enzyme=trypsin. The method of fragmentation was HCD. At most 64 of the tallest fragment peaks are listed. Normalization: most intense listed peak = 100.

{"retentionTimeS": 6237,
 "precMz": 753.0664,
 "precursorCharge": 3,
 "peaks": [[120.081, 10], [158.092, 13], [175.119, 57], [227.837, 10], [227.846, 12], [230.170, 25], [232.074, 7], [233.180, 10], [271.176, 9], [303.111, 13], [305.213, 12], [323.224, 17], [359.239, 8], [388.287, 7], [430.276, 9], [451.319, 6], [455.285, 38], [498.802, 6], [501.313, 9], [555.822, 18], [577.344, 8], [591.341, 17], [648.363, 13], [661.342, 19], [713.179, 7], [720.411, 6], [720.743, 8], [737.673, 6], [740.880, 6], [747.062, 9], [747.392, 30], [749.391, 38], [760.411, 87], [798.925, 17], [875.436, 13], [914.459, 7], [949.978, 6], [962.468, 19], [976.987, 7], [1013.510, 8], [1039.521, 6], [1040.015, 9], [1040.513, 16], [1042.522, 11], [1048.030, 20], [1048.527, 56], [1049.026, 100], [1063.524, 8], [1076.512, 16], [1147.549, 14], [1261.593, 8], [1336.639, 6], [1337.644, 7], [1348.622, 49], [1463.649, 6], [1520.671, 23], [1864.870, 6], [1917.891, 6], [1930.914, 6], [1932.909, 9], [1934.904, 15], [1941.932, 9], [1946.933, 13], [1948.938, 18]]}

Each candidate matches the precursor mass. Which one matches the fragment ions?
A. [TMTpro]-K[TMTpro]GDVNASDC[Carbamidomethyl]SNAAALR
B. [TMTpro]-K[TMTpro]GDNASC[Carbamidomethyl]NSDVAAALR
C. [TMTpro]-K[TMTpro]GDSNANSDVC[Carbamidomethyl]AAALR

Best fit: C
Totals of matched b and y ions: 10 for A, 12 for B and 23 for C.

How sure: secure, 99%
Annotation:
158.09 → y1-NH3
175.12 → y1
232.07 → int(C[Carbamidomethyl]A)
271.18 → y2-NH3
303.11 → int(C[Carbamidomethyl]AA)
305.21 → intact tag
359.24 → y3
430.28 → y4
455.29 → b3²⁺
498.80 → b4²⁺
501.31 → y5
555.82 → b5²⁺
591.34 → b6²⁺
648.36 → b7²⁺
661.34 → y6
740.88 → b9-NH3²⁺
747.06 → p-H2O³⁺
747.39 → p-NH3³⁺
749.39 → b9²⁺
760.41 → y7
798.93 → b10²⁺
875.44 → y8
914.46 → b12²⁺
949.98 → b13²⁺
962.47 → y9
976.99 → b14-NH3²⁺
1076.51 → y10
1147.55 → y11
1261.59 → y12
1348.62 → y13
1463.65 → y14
1520.67 → y15